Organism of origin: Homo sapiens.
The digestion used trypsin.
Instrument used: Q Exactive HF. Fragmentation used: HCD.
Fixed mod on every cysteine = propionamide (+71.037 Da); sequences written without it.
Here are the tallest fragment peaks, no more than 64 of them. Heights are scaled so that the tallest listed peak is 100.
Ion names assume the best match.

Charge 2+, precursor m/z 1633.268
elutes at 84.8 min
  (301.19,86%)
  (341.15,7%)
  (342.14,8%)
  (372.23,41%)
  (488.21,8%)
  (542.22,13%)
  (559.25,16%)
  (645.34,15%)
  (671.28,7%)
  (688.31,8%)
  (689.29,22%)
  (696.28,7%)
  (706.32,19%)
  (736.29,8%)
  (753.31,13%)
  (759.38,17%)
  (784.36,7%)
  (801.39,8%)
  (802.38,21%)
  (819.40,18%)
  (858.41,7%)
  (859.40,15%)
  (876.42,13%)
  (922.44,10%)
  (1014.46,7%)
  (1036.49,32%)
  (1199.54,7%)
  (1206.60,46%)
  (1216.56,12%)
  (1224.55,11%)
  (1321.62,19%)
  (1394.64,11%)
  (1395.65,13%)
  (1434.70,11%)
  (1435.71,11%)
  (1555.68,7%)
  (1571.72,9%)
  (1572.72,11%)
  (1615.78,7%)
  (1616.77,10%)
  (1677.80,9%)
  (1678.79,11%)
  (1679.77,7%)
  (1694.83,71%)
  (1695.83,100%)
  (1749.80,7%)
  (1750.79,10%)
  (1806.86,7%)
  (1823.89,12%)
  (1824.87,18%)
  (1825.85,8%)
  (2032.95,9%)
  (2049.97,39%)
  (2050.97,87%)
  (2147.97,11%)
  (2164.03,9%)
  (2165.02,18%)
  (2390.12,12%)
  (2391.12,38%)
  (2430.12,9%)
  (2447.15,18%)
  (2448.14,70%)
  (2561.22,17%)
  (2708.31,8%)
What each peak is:
y3 +PGK	301.19
y4 +A	372.23
y6 +CV	645.34
y7 +N	759.38
y8 +Y	922.44
y9 +N	1036.49
y11 +GI	1206.60
y12 +D	1321.62
y13 +L	1434.70
y15 +PY	1694.83
y18 +PEE	2049.97
y21 +PEN	2390.12
y22 +G	2447.15
b5	488.21
b6 +A	559.25
b7 +F	706.32
b8 +L	819.40
b9 +G	876.42
b12 +PEN	1216.56
y15-NH3	1677.80
y18-NH3	2032.95
y22-NH3	2430.12
b4-H2O	342.14
b6-NH3	542.22
b7-H2O	688.31
b7-NH3	689.29
b8-H2O	801.39
b8-NH3	802.38
b9-H2O	858.41
b9-NH3	859.40
b12-NH3	1199.54
internal PEN	341.15
internal PENPEE	696.28
y13 isotope	1435.71
y15 isotope	1695.83
y18 isotope	2050.97
Best match: NSSAQAFLGPENPEEPYLDGINYNCVAPGK
Est. probability: 99%
Lower-ranked matches: -
Monoisotopic mass: 3264.5034 Da | Share of listed intensity explained: 70% | Bonds covered: 16 of 29 | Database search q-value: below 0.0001 | Protein match: Structural maintenance of chromosomes protein 1A (SMC1A, Q14683) | Position in protein: 1091-1120 | Protein's organism: Homo sapiens | Measured neutral mass: 3264.521 Da | Order taken from the database: N1-Q5, P10-N12, P13-E15, P16-Y17, G20-I21, C25-V26, P28-K30